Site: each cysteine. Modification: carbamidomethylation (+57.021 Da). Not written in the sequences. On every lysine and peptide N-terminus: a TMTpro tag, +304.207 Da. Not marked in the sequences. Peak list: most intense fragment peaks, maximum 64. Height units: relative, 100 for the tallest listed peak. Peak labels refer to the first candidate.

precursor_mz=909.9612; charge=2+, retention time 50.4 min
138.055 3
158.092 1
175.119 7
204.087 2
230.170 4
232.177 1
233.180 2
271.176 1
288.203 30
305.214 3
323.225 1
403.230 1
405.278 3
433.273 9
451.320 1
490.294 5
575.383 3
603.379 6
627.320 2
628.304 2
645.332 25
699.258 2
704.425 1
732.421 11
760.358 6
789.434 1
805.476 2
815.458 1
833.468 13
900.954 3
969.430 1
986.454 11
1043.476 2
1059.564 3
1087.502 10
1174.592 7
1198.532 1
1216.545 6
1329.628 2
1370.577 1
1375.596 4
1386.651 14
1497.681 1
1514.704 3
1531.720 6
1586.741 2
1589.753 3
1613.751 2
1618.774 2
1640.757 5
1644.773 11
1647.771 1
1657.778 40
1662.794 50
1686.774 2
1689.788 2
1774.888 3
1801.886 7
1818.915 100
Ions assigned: {"y1-NH3": 158.09, "y1": 175.12, "y2-NH3": 271.18, "y2": 288.20, "whole tag": 305.21, "y3": 403.23, "a1": 405.28, "b1": 433.27, "b2": 490.29, "a3": 575.38, "b3": 603.38, "y5-H2O": 627.32, "y5-NH3": 628.30, "y5": 645.33, "internal PEDQND": 699.26, "a4": 704.43, "b4": 732.42, "y6": 760.36, "a5": 805.48, "b5-H2O": 815.46, "b5": 833.47, "p-H2O²⁺": 900.95, "y8-NH3": 969.43, "y8": 986.45, "b7": 1059.56, "y9": 1087.50, "b8": 1174.59, "y10-H2O": 1198.53, "y10": 1216.55, "y11": 1329.63, "y12": 1386.65, "b11-NH3": 1514.70, "b11": 1531.72, "p": 1818.92}
Candidates, best first:
  QGIETPEDQNDLR | firm, 99%
PTMs: only the fixed ones
Chemical formula: C69[13C]7H124N20[15N]2O29
Theoretical neutral mass: 1817.9080 Da
Precursor error: -0.1 ppm
Matched intensity: 66%
Neutral mass: 1817.908 Da

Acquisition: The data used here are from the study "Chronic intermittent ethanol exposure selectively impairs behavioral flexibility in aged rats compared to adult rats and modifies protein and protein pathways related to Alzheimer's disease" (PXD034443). The biological source of the sample is Rattus norvegicus. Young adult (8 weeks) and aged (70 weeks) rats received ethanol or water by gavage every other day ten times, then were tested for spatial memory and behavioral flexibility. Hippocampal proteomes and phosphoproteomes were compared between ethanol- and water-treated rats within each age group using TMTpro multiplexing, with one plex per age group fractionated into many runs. Sample conditions: material: hippocampus; time: young adult (8 weeks old at start); tmt mix: ethanol gavage and water gavage rats; fraction: 4. Protease used: trypsin. Measured on Q Exactive HF.